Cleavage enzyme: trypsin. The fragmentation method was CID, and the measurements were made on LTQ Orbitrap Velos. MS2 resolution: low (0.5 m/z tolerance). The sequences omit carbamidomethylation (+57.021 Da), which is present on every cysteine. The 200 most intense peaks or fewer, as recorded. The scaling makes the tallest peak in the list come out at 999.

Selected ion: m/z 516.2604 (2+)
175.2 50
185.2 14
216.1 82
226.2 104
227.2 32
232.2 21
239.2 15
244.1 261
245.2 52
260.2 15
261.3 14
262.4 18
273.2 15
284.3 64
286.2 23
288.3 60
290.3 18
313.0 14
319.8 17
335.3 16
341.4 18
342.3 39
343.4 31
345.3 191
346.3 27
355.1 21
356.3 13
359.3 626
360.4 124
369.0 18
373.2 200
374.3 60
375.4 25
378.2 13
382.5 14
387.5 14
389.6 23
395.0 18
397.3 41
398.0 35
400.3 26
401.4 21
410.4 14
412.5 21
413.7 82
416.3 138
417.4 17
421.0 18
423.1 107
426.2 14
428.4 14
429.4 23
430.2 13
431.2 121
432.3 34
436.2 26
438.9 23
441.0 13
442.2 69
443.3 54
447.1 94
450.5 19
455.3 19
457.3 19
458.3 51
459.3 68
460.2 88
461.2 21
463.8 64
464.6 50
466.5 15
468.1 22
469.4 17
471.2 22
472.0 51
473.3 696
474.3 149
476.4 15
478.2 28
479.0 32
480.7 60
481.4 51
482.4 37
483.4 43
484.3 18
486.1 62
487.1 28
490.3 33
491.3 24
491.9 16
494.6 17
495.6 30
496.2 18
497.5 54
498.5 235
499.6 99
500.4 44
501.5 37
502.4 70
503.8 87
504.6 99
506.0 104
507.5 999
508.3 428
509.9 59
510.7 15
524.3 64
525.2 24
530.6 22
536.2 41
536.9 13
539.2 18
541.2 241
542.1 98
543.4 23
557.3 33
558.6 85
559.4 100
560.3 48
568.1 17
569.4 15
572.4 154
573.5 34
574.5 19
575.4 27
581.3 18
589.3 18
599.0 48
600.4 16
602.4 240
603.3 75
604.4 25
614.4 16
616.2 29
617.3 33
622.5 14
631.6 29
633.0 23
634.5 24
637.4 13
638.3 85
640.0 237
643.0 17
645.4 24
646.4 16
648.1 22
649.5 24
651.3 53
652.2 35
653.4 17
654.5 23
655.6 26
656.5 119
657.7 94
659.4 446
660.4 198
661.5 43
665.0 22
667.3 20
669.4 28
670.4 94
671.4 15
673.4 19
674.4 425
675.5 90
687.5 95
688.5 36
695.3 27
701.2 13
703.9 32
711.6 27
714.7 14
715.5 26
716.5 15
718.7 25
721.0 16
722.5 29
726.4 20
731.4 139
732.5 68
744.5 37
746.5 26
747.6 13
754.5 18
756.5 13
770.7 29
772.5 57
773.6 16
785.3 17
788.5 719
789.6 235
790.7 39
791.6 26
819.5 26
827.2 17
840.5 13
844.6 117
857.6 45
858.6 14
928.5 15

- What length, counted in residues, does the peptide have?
  It has 10 residues.

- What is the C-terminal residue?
  Arginine, i.e. R.

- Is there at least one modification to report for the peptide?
  Negative.

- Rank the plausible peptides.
  NEESVGAGLR
Chance of being right: 99%

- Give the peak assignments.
    507.5 parent-18(2+)
  788.5 y8
  473.3 y5
  659.4 y7
  244.1 b2
  789.6 y8 iso1
  373.2 b3
  660.4 y7 iso1
  345.3 y3
  572.4 y6
  474.3 y5 iso1
  416.3 y4
  226.2 b2-18
  687.5 b7
  670.4 b7-17
  460.2 b4
  216.1 a2
  442.2 b4-18
  374.3 b3 iso1
  288.3 y2
  175.2 y1
  688.5 b7 iso1
  573.5 y6 iso1
  355.1 b3-18
  461.2 b4 iso1
  417.4 y4 iso1
  671.4 b7-17 iso1

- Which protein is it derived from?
  9,11-endoperoxide prostaglandin H2 reductase (LINF_310029700, A0A6L0XW33), residues 56 to 65; it is shared, with other genes numbering 1.

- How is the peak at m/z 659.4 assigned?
  The peak at m/z 659.4 is y7: the last 7 residues (SVGAGLR), charge 1+.